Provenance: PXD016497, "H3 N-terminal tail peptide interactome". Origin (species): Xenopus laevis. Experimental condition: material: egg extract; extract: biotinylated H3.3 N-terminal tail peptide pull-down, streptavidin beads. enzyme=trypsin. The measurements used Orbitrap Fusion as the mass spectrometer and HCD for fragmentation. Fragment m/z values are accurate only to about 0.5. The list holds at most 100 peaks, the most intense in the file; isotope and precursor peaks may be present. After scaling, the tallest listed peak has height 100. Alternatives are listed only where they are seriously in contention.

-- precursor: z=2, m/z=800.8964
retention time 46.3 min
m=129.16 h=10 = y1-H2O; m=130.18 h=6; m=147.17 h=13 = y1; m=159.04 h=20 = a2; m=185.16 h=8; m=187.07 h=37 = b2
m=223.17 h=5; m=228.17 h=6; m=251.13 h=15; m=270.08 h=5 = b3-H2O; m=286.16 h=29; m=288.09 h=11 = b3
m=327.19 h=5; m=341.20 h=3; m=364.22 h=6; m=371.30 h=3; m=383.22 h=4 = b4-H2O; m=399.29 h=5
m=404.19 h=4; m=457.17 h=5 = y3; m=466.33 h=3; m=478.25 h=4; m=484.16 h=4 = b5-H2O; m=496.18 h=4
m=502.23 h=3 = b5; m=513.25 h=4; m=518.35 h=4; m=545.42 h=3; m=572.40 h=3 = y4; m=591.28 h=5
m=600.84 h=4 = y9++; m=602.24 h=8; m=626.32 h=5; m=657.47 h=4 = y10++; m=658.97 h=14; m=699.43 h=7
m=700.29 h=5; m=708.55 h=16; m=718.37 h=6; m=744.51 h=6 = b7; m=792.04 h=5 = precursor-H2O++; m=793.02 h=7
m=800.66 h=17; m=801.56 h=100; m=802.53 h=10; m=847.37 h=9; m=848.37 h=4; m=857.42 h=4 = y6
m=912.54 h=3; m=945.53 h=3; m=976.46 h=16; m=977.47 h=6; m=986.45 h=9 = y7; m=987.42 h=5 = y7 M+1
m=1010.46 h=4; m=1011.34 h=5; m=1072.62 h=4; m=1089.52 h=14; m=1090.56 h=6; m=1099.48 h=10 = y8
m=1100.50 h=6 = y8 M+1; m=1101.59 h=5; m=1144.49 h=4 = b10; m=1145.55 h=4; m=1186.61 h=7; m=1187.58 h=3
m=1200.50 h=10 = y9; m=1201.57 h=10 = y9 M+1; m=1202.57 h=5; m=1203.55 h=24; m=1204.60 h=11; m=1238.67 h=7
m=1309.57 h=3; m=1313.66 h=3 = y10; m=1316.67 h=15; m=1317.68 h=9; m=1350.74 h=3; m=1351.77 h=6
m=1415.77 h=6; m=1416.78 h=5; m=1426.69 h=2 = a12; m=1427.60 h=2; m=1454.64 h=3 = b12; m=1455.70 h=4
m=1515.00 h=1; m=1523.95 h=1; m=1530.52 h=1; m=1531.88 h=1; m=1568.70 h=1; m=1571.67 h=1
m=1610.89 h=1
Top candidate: ADTLTLEERDYFK (secure, 99%)
Modifications: none | Molecular formula: C71H109N17O25 | Calculated monoisotopic mass: 1599.7781 Da | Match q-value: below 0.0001 | Neutral mass: 1599.778 Da | Order taken from the database: A1-D2, E8-R9, Y11-F12